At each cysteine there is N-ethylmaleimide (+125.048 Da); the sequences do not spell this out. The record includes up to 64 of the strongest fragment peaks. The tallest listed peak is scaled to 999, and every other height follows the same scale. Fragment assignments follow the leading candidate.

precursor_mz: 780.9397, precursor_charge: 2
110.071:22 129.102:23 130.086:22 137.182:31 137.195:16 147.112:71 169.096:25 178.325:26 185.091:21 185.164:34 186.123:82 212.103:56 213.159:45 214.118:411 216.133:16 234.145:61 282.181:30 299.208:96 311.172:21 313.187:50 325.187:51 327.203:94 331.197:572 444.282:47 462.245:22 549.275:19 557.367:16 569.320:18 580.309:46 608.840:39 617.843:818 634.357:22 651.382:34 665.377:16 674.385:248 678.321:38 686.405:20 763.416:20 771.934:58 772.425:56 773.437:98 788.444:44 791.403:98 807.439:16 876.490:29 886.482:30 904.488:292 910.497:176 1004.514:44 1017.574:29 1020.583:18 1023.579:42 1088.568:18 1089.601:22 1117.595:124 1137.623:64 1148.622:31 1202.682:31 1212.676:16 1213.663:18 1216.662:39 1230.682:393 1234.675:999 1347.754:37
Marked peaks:
imm. H	110.071
y1-18	129.102
y1-17	130.086
y1	147.112
int(PS)	185.091
int(VL-28)	185.164
a3	186.123
int(PN)	212.103
int(VL)	213.159
b3	214.118
y2-18	216.133
y2	234.145
a4	299.208
y3-18	313.187
int(LPN)	325.187
b4	327.203
y3	331.197
y4	444.282
int(PNIH)	462.245
int(PNIHS)	549.275
y5	557.367
y10^2	569.320
y11-18^2	608.840
y11^2	617.843
b7-17	634.357
b7	651.382
y12-18^2	665.377
y12^2	674.385
int(PNIHSE)	678.321
y6	686.405
p-18^2	771.934
p-17^2	772.425
y7	773.437
b8	788.444
y8	910.497
b10	1004.514
y9	1023.579
a11	1089.601
b11	1117.595
y10	1137.623
a12	1202.682
b12-18	1212.676
b12-17	1213.663
y11-18	1216.662
b12	1230.682
y11	1234.675
y12	1347.754
Rank 1: GGVLPNIHSELLPSK
Confidence in the match: 0.99
Alternatives: none in contention
Modified residues: none; Calculated mass: 1559.8671 Da; Precursor error: -1.5 ppm; Explained intensity: 87%; Bonds covered: 12 of 14; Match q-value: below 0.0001; Termini: one end was not made by the enzyme; Residues whose order the peaks leave open: G1-V3

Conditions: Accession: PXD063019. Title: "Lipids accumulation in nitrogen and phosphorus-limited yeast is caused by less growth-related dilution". The study covers Yarrowia lipolytica and Rhodotorula toruloides. Experimental condition: strain: IFO0880; material: cells; method: label-free data-dependent acquisition, Orbitrap Fusion Lumos. Digestion: trypsin. Tandem mass spectra were obtained by HCD.